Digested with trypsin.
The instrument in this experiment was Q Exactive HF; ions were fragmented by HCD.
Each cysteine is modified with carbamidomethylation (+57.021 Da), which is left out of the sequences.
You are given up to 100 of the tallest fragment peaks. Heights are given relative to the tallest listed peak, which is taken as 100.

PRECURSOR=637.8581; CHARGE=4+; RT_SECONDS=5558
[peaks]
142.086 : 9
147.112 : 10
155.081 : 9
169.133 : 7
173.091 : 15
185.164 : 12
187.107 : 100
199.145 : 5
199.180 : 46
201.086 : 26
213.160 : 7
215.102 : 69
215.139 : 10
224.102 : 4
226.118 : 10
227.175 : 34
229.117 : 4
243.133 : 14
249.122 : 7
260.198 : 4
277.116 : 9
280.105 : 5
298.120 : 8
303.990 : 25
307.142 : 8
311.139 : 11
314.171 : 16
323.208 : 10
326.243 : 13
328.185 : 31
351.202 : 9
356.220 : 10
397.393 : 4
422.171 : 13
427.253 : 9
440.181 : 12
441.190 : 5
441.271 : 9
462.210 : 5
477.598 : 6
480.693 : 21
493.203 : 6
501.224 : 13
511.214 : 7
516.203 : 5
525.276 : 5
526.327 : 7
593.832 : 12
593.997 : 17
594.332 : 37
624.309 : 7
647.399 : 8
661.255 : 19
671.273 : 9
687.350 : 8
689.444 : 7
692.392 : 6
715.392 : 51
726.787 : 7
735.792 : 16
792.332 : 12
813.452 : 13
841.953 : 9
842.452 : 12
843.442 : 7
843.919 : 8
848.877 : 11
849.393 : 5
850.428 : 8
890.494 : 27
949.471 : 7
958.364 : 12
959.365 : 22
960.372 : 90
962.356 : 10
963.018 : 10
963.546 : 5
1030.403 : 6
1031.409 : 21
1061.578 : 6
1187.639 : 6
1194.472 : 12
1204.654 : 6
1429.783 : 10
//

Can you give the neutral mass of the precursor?
Taking the proton mass 1.00728 off the m/z and then multiplying by 4 gives 2547.403 Da.

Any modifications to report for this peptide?
No, none to report.

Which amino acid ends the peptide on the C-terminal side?
K, lysine.

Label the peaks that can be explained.
y1: 147.11
a2: 173.09
b2: 201.09
y2: 260.20
b3: 314.17
internal LLV: 326.24
internal PGPV: 351.20
internal ELL: 356.22
b4: 427.25
b5: 526.33
y10-H2O++: 593.83
y16+++: 594.00
y10-NH3++: 594.33
y5: 647.40
y12++: 715.39
y14++: 813.45
y15++: 841.95
y15++ 13C: 842.45
y16++: 890.49
y20++: 1061.58
y10-NH3: 1187.64
y10: 1204.65
y12: 1429.78

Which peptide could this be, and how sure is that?
AELLVVGSPGPVPQLELSDHHLLK - almost certain